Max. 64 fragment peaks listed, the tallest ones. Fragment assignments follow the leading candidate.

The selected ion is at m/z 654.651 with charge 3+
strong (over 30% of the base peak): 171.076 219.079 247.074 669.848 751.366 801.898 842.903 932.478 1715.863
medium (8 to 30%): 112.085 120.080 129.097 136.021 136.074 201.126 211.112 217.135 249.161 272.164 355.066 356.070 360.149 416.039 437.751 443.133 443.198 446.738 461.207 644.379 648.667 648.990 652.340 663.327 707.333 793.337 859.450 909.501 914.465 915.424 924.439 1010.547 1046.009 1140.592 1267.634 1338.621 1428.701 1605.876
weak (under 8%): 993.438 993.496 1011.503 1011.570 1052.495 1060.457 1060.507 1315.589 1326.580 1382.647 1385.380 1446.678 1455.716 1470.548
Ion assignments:
y5+ 644.379
y7+ 909.501
y8+ 1010.547
y10+ 1267.634
y11++ 669.848
y12++ 751.366
y13++ 801.898
y14+ 1715.863
b2+ 247.074
b4+ 461.207
y7-NH3++ 446.738
y8-NH3+ 993.496
b4-H2O+ 443.198
a2+ 219.079
imm. Y 136.074
First choice: DMLTYAQETQHENIIR
Posterior probability: 99%
Formula: C83H132N24O29S
Explained intensity: 47%
Bond coverage: 8 of 15
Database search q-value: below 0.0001

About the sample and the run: Conditions of this sample: organism: Schwanniomyces etchellsii; strain: CECT 11406; material: yeast cells. Cleaved with trypsin. The experiment used TripleTOF 6600+ as its mass spectrometer.